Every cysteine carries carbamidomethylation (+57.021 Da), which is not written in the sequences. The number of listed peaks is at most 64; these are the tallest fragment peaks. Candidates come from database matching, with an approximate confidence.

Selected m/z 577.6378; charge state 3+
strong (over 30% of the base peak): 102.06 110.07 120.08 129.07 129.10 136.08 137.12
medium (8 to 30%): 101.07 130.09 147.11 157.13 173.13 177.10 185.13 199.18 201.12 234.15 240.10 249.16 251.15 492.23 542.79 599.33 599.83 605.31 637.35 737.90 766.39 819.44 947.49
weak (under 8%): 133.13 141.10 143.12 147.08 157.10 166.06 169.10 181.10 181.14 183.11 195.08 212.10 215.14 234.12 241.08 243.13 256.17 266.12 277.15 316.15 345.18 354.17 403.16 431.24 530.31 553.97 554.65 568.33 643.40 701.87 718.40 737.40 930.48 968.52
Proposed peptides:
1) EQYILHQTLLEESK: 0.99
PTMs: none
Calculated monoisotopic mass: 1729.8887 Da
Explained intensity: 57%
Backbone bonds with an ion: 10 of 13
Measured neutral mass: 1729.892 Da
Peak labels:
- y1, 147.11
- y2, 234.15
- y4, 492.23
- y5, 605.31
- y6, 718.40
- y7, 819.44
- y8, 947.49
- y9^2, 542.79
- y10^2, 599.33
- y12^2, 737.40
- y1-18, 129.10
- y1-17, 130.09
- y3-18, 345.18
- y8-17, 930.48
- b2-18, 240.10
- b2-17, 241.08
- b3-18, 403.16
- b6-18, 766.39
- a1, 102.06
- int(TL), 215.14
- int(LE), 243.13
- int(YI-28), 249.16
- int(LH), 251.15
- int(HQ), 266.12
- int(YI), 277.15
- Imm-Q, 101.07
- Imm-H, 110.07
- Imm-Y, 136.08
- y10^2+i, 599.83

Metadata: Sample organism: Homo sapiens. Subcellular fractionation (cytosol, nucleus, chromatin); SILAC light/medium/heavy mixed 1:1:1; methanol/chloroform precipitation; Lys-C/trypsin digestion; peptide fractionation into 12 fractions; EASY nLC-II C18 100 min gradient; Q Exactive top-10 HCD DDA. Recorded for this sample: material: cultured cells; method: SILAC triplex (light, medium, heavy), Q Exactive HCD DDA; mixed cell types: embryonic stem cells, embryonic stem cell-derived MSC, bone marrow-derived MSC; extract: chromatin-bound protein fraction; fraction: 2. Digestion: trypsin. Fragment ions were generated by HCD.